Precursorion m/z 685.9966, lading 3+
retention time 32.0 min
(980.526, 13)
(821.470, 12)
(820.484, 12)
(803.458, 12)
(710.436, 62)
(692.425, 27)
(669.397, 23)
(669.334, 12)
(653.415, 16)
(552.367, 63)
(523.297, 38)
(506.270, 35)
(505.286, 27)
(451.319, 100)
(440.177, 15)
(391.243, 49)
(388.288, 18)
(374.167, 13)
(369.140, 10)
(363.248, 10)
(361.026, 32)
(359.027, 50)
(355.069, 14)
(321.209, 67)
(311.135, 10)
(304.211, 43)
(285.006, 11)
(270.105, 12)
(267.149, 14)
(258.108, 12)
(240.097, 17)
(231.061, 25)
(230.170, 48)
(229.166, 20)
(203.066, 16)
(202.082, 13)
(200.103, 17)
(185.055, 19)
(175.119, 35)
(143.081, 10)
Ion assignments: [(451.319, "y1 +K[+304.2071]"), (552.367, "y2 +T"), (653.415, "y3 +T"), (710.436, "y4 +G"), (231.061, "b2 +DD"), (692.425, "y4-H2O"), (820.484, "y5-H2O"), (821.470, "y5-NH3"), (203.066, "a2")]
Match: DDSNSTQEQAAAQGTTK[+304.2071] (0.90)
PTMs: a TMTpro tag on K17 | Monoisotopic mass: 2054.9677 Da | Matched intensity: 32% | Backbone bonds with an ion: 5 of 16 | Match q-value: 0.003 | Species: Mus musculus | Neutral mass: 2054.968 Da | Order taken from the database: S3-Q13

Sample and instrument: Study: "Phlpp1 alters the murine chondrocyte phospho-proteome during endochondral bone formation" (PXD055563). Sample source (organism): Mus musculus. Experimental condition: material: chondrocytes; extract: total protein (unenriched); fraction: 04. Digestion of the proteins employed trypsin. Note that the instrument was Orbitrap Fusion Lumos.